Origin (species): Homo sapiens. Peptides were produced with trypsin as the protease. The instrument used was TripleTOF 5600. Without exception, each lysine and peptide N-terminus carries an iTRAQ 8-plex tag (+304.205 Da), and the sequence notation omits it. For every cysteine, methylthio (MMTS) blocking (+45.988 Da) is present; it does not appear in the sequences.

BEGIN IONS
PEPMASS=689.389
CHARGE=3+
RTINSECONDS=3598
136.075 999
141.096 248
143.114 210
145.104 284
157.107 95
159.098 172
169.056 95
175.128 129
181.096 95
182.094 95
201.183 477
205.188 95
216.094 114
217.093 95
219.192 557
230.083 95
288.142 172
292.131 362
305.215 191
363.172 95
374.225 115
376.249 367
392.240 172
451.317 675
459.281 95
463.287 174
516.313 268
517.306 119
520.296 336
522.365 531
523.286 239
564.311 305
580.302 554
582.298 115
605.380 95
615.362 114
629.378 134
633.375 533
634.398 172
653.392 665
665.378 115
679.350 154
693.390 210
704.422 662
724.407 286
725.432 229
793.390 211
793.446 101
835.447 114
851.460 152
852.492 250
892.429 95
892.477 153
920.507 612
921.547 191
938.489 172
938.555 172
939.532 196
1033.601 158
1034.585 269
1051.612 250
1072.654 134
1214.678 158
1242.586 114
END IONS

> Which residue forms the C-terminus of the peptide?
That is lysine (K).

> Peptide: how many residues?
Number of residues: 14.

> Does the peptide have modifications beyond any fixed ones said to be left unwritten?
No, none.

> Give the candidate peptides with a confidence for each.
- SAGLAFSLYQAMAK | secure, 99%

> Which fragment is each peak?
m/z 451.317: y1
m/z 522.365: y2
m/z 653.392: y3
m/z 852.492: y5
m/z 392.240: b1
m/z 463.287: b2
m/z 520.296: b3
m/z 704.422: b5
m/z 1051.612: b8
m/z 1214.678: b9
m/z 793.446: y12-H2O++
m/z 920.507: b7-H2O
m/z 1033.601: b8-H2O
m/z 136.075: Y immonium
m/z 305.215: whole tag

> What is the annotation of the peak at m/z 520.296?
It is b3 at m/z 520.296: the first 3 residues (SAG), charge 1+.

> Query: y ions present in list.
y1, y2, y3 and y5.

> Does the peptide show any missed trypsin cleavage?
No site was missed.

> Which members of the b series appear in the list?
b1, b2, b3, b5, b8 and b9.